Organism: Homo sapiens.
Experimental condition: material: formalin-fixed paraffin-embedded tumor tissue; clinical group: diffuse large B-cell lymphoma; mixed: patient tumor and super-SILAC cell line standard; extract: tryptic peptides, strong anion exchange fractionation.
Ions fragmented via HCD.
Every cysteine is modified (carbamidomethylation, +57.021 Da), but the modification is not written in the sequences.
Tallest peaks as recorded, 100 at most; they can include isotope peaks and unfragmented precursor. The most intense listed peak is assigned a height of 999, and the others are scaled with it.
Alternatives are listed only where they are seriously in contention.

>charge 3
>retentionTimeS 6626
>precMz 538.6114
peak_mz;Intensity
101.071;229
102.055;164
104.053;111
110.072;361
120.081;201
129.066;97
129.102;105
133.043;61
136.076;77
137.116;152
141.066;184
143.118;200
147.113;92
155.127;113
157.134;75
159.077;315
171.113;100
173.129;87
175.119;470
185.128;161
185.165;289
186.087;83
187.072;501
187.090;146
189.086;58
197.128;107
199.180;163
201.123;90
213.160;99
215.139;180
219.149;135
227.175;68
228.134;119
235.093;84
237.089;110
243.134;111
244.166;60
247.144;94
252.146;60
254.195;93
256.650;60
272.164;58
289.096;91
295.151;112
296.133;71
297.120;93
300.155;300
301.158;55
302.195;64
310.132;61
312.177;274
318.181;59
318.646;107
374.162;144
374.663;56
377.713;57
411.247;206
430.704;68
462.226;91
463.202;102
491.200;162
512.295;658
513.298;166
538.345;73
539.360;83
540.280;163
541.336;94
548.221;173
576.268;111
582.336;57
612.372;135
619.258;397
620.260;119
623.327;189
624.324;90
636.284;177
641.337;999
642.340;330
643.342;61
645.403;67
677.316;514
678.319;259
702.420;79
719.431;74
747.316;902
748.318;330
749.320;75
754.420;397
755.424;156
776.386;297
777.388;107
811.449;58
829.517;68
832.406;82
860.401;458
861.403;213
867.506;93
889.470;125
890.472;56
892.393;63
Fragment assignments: 101.071 imm. Q, 102.055 imm. E, 110.072 imm. H, 129.066 int. GA, 141.066 a2, 173.129 int. TV-CO, 175.119 y1, 186.087 int. GQ, 199.180 int. LL-CO, 201.123 int. TV, 215.139 int. LE-CO, 227.175 int. LL, 243.134 int. LE, 256.650 y4^2, 295.151 y2-NH3, 297.120 b3, 310.132 b7^2, 312.177 y2, 374.162 b8^2, 374.663 b8^2 iso1, 377.713 y6^2, 411.247 y3, 430.704 b9^2, 463.202 a5, 491.200 b5, 512.295 y4, 513.298 y4 iso1, 548.221 b6, 619.258 b7, 620.260 b7 iso1, 623.327 y5-H2O, 624.324 y5-H2O iso1, 641.337 y5, 642.340 y5 iso1, 643.342 y5 iso2, 747.316 b8, 748.318 b8 iso1, 749.320 b8 iso2, 754.420 y6, 755.424 y6 iso1, 832.406 a9, 860.401 b9, 861.403 b9 iso1, 867.506 y7
Peptide call: [Gln->pyro-Glu]-QGQGHGAQLLETVHR - 99%
Molecular formula: C68H108N24O22
Explained intensity: 57%
Bonds covered: 11 of 14
Species: Homo sapiens
Observed mass: 1612.812 Da